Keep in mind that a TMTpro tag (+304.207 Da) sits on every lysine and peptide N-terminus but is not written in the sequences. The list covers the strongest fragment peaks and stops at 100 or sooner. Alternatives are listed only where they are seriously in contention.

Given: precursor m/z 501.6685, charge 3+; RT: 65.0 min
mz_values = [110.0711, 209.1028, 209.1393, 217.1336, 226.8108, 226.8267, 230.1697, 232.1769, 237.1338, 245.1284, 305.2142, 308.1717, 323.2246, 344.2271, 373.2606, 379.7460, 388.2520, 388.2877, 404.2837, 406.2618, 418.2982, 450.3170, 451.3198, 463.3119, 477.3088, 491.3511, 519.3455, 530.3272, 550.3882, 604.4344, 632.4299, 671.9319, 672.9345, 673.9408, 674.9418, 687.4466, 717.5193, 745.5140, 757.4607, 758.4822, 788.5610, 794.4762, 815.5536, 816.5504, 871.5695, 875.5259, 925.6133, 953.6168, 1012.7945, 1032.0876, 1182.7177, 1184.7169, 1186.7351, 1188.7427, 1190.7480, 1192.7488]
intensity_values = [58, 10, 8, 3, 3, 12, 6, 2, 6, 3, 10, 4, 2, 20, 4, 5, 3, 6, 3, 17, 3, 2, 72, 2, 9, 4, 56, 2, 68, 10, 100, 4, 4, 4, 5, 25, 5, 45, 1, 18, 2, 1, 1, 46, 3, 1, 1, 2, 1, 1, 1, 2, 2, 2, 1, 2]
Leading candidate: TLLIAHVK [0.99]
PTMs: only the fixed ones | Chemical formula: C58[13C]14H125N13[15N]4O16 | Calculated monoisotopic mass: 1501.9841 Da | Error: -0.3 ppm | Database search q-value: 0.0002 | Source protein: Membrane protein containing HD superfamily hydrolase domain (Bd1486, Q6MMY4) | Species: Bdellovibrio bacteriovorus | Measured neutral mass: 1501.984 Da
What each peak is: b3 632.4299, y1 451.3198, y2 550.3882, immonium H 110.0711, b2 519.3455, b5 816.5504, b4 745.5140, y3 687.4466, y3^2+ 344.2271, y4 758.4822, b1 406.2618, intact tag 305.2142, internal-AH 209.1028, a3 604.4344, b6^2+ 477.3088, internal-HV-CO 209.1393, internal-HV 237.1338, y4^2+ 379.7460, a4 717.5193, a2 491.3511, internal-AHV 308.1717, y5 871.5695, b6 953.6168, a5 788.5610, a6 925.6133

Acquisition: Source organism: Bdellovibrio bacteriovorus HD100. Recorded for this sample: strain: HD100 and K-12 MG1655; material: cell pellet; genotype: wild type; medium: Ca/HEPES buffer. enzyme=trypsin. MS/MS acquired on Orbitrap Fusion Lumos.